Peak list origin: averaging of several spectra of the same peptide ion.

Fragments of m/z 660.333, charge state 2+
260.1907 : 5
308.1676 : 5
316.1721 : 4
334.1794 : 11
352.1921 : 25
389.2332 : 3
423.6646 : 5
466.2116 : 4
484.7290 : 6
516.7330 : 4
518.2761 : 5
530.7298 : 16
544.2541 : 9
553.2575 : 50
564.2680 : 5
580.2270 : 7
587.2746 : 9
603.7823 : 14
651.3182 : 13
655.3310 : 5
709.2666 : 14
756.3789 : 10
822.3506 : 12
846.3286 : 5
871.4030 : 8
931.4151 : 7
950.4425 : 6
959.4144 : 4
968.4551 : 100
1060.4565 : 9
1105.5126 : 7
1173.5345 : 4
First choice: ITHPDTHEELK
Assignment confidence: high
Close rivals: none close
PTMs: none; Intensity explained: 90%
Matched peaks: y8 968.4551 | y9++ 553.2575 | b3 352.1921 | b9++ 530.7298 | y10++ 603.7823 | internal-PDTHEE 709.2666 | precursor-H2O++ 651.3182 | b3-H2O 334.1794 | y6 756.3789 | y9-H2O++ 544.2541 | b9 1060.4565 | b10++ 587.2746 | y7 871.4030 | internal-PDTHE 580.2270 | b8 931.4151 | y9 1105.5126 | y8-H2O 950.4425 | y8++ 484.7290 | y2 260.1907 | b5 564.2680 | y5 655.3310 | y4 518.2761 | b8++ 466.2116 | b10 1173.5345 | y3 389.2332

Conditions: Origin (species): Zea mays. Precursor fragmentation: CID.